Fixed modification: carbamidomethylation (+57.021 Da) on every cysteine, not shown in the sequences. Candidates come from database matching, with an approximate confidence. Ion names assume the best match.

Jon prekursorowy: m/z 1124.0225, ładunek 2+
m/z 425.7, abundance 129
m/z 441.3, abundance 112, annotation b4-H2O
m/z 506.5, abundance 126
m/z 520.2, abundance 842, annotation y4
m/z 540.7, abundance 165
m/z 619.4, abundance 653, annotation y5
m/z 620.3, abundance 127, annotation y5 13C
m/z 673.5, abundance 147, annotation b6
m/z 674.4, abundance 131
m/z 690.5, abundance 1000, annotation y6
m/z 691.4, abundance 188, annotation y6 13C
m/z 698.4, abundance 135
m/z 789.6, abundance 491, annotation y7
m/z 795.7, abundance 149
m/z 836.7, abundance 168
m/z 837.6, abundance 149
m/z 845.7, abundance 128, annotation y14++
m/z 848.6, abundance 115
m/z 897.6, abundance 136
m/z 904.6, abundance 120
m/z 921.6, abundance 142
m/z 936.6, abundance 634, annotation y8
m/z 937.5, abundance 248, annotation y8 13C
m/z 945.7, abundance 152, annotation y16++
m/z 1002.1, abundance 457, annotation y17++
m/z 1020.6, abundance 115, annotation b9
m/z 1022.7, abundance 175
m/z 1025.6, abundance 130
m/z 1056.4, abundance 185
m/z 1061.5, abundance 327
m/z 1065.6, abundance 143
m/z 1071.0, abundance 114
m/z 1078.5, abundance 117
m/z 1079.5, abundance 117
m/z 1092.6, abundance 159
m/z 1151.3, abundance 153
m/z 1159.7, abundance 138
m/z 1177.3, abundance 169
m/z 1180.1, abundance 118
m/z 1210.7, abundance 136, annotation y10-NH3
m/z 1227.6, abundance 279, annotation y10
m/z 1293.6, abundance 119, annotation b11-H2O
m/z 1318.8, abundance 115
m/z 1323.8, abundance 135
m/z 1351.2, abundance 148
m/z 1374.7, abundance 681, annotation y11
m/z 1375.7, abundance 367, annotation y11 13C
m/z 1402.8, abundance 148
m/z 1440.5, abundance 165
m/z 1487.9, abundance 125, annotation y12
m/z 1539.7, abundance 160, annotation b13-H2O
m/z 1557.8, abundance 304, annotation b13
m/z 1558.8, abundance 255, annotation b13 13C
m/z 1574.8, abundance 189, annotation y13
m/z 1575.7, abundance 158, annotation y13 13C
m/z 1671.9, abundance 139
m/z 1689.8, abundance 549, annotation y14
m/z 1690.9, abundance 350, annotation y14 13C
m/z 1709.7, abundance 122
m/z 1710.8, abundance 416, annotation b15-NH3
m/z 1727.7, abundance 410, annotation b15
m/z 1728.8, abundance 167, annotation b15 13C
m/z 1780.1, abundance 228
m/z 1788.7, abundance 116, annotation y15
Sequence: DEITVDSIM[+15.9949]QYFVAVDEEK
Assignment confidence: 99%
Chemical formula: C98H151N21O37S
Theoretical neutral mass: 2246.0300 Da
Mass error: +0.2 ppm
Explained intensity: 67%
Bond coverage: 13 of 18
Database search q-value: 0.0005
Organism: Trypanosoma cruzi
Stretches of unproven order: D1-E2, Q10-Y11, D16-K19

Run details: Sample species: Trypanosoma cruzi Dm28c. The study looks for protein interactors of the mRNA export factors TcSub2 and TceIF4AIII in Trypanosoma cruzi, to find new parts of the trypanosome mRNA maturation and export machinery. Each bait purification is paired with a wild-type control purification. Sample conditions: strain: Dm28c; treatment: pull-down bait TceIF4AIII. Peptides were produced with trypsin as the protease. The measurements were made on LTQ Orbitrap XL ETD. Fragment tolerance: 0.5 m/z.